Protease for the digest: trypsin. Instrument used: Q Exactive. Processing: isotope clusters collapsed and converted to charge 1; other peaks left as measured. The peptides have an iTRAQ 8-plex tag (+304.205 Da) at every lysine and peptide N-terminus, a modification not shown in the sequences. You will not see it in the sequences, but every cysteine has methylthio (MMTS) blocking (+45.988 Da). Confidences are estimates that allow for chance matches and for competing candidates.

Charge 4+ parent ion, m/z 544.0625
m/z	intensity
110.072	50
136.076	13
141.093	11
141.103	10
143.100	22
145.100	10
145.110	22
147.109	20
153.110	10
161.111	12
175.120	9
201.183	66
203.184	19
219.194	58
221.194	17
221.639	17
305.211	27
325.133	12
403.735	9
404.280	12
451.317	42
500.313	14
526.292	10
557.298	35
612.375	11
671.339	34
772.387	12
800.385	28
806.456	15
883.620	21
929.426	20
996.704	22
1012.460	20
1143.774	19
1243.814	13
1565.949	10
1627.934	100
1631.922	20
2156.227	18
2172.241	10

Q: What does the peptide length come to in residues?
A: The peptide is 10 residues long.

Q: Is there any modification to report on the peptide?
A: None.

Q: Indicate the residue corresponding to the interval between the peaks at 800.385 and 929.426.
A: Difference 129.041, in line with glutamate (E) (residue mass 129.043).

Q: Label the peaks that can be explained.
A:
451.317	y1
883.620	y2
996.704	y3
1143.774	y4
221.639	b1^2
557.298	b2
671.339	b3
800.385	b4
929.426	b5
1012.460	b6-H2O
772.387	a4
110.072	imm(H)
305.211	tag ion

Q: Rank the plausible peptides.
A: {"HDNEETFLKK": "firm"}

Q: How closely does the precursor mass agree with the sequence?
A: The computed m/z is 544.0650; the error is therefore -4.5 ppm.

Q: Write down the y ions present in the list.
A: y1, y2, y3 and y4.

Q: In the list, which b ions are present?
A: b1, b2, b3, b4 and b5.

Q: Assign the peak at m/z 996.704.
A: The signal at m/z 996.704 is annotated y3: the last 3 residues (LKK), charge 1+.